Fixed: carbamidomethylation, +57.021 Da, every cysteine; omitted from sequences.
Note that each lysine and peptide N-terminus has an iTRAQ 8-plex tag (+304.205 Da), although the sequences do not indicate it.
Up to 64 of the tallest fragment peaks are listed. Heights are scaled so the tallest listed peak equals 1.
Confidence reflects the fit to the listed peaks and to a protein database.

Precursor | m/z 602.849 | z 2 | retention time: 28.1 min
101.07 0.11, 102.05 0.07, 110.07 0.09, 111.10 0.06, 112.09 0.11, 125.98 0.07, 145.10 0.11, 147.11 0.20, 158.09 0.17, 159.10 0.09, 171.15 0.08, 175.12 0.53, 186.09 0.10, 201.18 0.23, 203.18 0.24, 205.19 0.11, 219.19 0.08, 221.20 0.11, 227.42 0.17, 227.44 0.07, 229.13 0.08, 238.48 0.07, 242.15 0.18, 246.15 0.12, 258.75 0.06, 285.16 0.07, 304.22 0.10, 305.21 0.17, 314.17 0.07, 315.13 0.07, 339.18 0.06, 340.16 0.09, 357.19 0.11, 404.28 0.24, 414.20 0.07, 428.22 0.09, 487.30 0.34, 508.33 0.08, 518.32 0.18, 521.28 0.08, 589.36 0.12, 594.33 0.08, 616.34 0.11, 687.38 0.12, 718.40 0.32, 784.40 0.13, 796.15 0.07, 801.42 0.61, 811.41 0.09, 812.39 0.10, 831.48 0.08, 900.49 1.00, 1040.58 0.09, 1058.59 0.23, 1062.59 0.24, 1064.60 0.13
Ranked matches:
* VNAELQAR 0.99
Formula: C44[13C]7H89N16[15N]O16 | Calculated mass: 1203.6878 Da | Bond coverage: 7 of 7 | Source protein: Apoptosis-inducing factor 1, mitochondrial (AIFM1, A0A452DJR5) | Residues: 423-430 | Taxon: Capra hircus
Labelled peaks: 101.07 Imm-Q, 102.05 Imm-E, 112.09 Imm-R-NH3, 158.09 y(1)-NH3, 175.12 y(1), 229.13 y(2)-NH3, 246.15 y(2), 315.13 int NAE, 357.19 y(3)-NH3, 404.28 b(1), 487.30 y(4), 518.32 b(2), 589.36 b(3), 594.33 precursor-NH3 2+, 616.34 y(5), 687.38 y(6), 718.40 b(4), 784.40 y(7)-NH3, 801.42 y(7), 831.48 b(5)

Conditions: The material is from Capra hircus. Experimental condition: strain: Anhui white goat; material: ovary; itraq mix: prepubertal and pubertal ovaries. Proteolysis: trypsin. Run on Q Exactive HF.